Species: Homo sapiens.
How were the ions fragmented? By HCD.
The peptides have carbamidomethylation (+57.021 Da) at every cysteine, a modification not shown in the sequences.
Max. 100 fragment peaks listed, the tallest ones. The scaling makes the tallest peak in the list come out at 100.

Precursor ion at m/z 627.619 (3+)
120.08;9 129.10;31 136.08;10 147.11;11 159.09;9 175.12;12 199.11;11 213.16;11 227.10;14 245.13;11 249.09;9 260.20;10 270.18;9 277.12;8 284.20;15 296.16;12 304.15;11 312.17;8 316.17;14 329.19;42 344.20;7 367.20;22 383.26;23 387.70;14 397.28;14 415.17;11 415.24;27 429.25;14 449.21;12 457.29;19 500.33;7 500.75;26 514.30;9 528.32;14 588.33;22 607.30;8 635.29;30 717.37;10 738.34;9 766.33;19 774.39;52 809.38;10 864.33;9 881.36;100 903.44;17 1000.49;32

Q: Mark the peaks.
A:
| m/z | ion |
|---|---|
| 175.12 | y1 +R |
| 329.19 | y3 +PG |
| 457.29 | y4 +K |
| 588.33 | y5 +M |
| 717.37 | y6 +E |
| 774.39 | y7 +G |
| 387.70 | y7²⁺ |
| 903.44 | y8 +E |
| 1000.49 | y9 +P |
| 500.75 | y9²⁺ |
| 449.21 | b3 +REY |
| 635.29 | b4 +W |
| 766.33 | b5 +M |
| 881.36 | b6 +D |
| 312.17 | y3-NH3 |
| 864.33 | b6-NH3 |
| 607.30 | a4 |
| 738.34 | a5 |
| 199.11 | int(PE-CO) |
| 227.10 | int(PE) |
| 136.08 | imm Y |
| 159.09 | imm W |

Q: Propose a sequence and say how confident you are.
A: {"REYWMDPEGEMKPGR": "99%"}

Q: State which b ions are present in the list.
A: b3, b4, b5 and b6.

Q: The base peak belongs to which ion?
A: m/z 881.36 = b6; the first 6 residues (REYWMD), charge 1+.